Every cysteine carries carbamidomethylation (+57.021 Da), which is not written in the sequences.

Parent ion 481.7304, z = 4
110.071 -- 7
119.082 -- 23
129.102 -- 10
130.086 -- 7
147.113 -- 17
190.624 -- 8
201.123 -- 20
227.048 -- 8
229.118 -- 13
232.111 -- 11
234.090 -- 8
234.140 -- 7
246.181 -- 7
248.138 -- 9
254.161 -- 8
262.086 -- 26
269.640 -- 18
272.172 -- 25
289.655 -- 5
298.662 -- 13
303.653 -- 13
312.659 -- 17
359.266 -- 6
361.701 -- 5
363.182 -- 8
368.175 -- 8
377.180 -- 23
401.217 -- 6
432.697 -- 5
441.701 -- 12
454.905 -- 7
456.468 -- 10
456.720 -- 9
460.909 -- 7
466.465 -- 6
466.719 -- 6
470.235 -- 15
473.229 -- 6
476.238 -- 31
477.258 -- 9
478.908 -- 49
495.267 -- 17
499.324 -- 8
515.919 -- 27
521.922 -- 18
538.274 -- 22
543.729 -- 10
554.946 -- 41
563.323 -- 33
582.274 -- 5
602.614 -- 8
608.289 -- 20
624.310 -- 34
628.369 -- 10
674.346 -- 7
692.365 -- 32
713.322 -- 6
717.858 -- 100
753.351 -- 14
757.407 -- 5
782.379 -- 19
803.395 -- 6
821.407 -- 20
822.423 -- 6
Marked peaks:
- imm. H, 110.071
- a2, 234.090
- y2-18, 254.161
- b2, 262.086
- y4^2, 269.640
- y2, 272.172
- y6^2, 361.701
- y3, 401.217
- y15^4, 456.468
- y15^4 13C, 456.720
- int(PDRT), 470.235
- y12^3, 478.908
- y13^3, 521.922
- y4, 538.274
- y14^3, 554.946
- y15^3, 608.289
- int(PDRTQD), 713.322
- y12^2, 717.858
- b13-18^2, 753.351
- y13^2, 782.379
Leading candidate: TCVEPDRTQDAIHEPR 99%
Elemental formula: C78H126N26O29S; Monoisotopic mass: 1922.8905 Da; Error: +1.0 ppm

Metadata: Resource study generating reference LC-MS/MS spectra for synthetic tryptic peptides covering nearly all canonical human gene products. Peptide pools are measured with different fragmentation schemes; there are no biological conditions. Conditions of this sample: run type: standard. Fragmentation was carried out by HCD. Origin: chemical peptide synthesis.